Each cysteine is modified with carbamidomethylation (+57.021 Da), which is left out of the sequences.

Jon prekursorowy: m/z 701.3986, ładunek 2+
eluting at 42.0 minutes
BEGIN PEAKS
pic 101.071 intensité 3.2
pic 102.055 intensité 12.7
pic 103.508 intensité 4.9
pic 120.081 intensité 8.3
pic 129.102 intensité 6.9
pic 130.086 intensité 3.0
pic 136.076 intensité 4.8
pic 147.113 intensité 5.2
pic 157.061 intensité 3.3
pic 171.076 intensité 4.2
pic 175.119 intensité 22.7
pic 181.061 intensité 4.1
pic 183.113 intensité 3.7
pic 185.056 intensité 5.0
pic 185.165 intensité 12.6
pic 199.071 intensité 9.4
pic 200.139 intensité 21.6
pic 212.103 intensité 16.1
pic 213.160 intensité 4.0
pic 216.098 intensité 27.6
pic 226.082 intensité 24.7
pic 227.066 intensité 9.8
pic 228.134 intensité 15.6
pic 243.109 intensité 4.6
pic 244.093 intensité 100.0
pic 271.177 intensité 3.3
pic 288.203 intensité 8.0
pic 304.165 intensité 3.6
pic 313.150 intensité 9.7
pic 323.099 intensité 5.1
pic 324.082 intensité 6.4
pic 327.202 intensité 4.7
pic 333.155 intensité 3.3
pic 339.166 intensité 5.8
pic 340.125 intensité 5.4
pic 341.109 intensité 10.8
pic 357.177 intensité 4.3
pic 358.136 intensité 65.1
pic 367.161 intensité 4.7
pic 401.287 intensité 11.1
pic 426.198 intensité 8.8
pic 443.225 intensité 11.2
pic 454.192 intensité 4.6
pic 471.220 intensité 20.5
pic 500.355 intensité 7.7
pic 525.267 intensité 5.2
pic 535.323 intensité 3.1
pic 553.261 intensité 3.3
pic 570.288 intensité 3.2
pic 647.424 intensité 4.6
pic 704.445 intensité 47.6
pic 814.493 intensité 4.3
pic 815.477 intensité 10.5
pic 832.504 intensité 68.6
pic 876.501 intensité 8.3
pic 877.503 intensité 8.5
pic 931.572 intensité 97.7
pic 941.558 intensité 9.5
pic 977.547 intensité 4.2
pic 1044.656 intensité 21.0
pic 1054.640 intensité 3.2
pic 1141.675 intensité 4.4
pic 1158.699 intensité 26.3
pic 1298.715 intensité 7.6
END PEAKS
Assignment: NENIVQGFVLLR (prob. 99%)
Modified residues: none
Formula: C63H104N18O18
Theoretical neutral mass: 1400.7776 Da
Error: +3.6 ppm
Intensity explained: 81%
Cleavages seen: 10 of 11
Neutral mass: 1400.783 Da
Residues whose order the peaks leave open: N1-E2
Matched peaks: 175.119 = y1, 288.203 = y2, 401.287 = y3, 500.355 = y4, 647.424 = y5, 704.445 = y6, 832.504 = y7, 931.572 = y8, 1044.656 = y9, 1158.699 = y10, 244.093 = b2, 358.136 = b3, 471.220 = b4, 570.288 = b5, 271.177 = y2-NH3, 815.477 = y7-NH3, 1141.675 = y10-NH3, 226.082 = b2-H2O, 227.066 = b2-NH3, 340.125 = b3-H2O, 341.109 = b3-NH3, 454.192 = b4-NH3, 553.261 = b5-NH3, 216.098 = a2, 443.225 = a4, 185.165 = internal IV-CO, 200.139 = internal NI-CO, 213.160 = internal IV, 228.134 = internal NI, 304.165 = internal GFV, 327.202 = internal NIV, 333.155 = internal QGF, 339.166 = internal ENI-H2O, 357.177 = internal ENI, 101.071 = immonium Q, 102.055 = immonium E, 120.081 = immonium F

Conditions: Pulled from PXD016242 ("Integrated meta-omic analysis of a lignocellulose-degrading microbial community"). Sample conditions: organism: SEM1b microbial consortium (Ruminiclostridium thermocellum, Coprothermobacter proteolyticus, Methanothermobacter thermautotrophicus and others); material: cells from culture; medium: spruce cellulose medium; time: 13 h. Protease for the digest: trypsin. Fragment spectra were generated by HCD and measured on Q Exactive.